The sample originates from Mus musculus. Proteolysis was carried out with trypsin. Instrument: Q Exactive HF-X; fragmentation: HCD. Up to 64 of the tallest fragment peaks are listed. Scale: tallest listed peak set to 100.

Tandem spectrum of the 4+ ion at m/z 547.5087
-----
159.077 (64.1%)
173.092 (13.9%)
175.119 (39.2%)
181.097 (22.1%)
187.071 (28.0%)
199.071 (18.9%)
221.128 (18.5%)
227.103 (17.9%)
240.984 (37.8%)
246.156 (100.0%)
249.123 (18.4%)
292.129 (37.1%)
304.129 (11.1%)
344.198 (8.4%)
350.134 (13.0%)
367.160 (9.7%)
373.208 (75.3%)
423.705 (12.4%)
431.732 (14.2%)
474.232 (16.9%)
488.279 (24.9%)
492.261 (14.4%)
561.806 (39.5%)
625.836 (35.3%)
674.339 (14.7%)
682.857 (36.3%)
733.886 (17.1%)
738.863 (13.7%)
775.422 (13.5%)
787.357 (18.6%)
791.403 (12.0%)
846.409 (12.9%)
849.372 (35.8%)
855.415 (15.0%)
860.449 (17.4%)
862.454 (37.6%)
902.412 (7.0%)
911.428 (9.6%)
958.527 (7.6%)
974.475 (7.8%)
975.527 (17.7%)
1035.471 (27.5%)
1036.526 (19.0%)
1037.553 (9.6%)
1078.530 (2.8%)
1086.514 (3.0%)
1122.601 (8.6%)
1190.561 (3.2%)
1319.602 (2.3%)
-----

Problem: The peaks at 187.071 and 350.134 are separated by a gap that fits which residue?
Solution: Measured gap 163.063 versus residue mass 163.063: a match to tyrosine (Y).

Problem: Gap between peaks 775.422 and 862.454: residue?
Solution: The observed gap, 87.032, agrees with the residue mass of serine (S), 87.032.

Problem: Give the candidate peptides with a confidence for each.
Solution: DAYQESENGAFLSHKHPEK [99%]

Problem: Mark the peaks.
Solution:
  373.208 y3
  775.422 y6
  862.454 y7
  431.732 y7 2+
  1122.601 y9
  561.806 y9 2+
  625.836 y11 2+
  682.857 y12 2+
  855.415 y15 2+
  187.071 b2
  350.134 b3
  492.261 y4-H2O
  674.339 y12-NH3 2+
  738.863 y13-NH3 2+
  846.409 y15-H2O 2+
  159.077 a2
  227.103 internal PE
  292.129 internal YQ